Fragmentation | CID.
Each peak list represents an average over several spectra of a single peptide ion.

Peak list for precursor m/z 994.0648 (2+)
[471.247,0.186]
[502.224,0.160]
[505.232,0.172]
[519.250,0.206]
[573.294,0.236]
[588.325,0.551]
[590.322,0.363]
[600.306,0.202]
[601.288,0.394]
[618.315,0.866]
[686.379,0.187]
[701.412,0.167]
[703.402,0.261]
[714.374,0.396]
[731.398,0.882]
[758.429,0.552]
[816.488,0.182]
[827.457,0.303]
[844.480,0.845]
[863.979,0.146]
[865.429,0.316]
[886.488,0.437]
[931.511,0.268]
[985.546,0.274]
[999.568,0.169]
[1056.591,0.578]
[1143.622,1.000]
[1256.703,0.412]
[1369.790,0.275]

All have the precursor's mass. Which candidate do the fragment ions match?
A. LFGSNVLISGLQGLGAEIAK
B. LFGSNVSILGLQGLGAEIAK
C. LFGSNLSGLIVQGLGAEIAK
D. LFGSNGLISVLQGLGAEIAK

Chosen: A (LFGSNVLISGLQGLGAEIAK). Number of matched b and y ions: 15 for A, 11 for B, 7 for C and 7 for D.

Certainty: almost certain
Labelled peaks:
mz,ion
502.224,b5-NH3
519.250,b5
588.325,y6
590.322,a6
600.306,b6-H2O
601.288,b6-NH3
618.315,b6
701.412,y7
703.402,a7
714.374,b7-NH3
731.398,b7
758.429,y8
816.488,a8
827.457,b8-NH3
844.480,b8
863.979,y18^2
886.488,y9
931.511,b9
985.546,prec-NH3^2
999.568,y10
1056.591,y11
1143.622,y12
1256.703,y13
1369.790,y14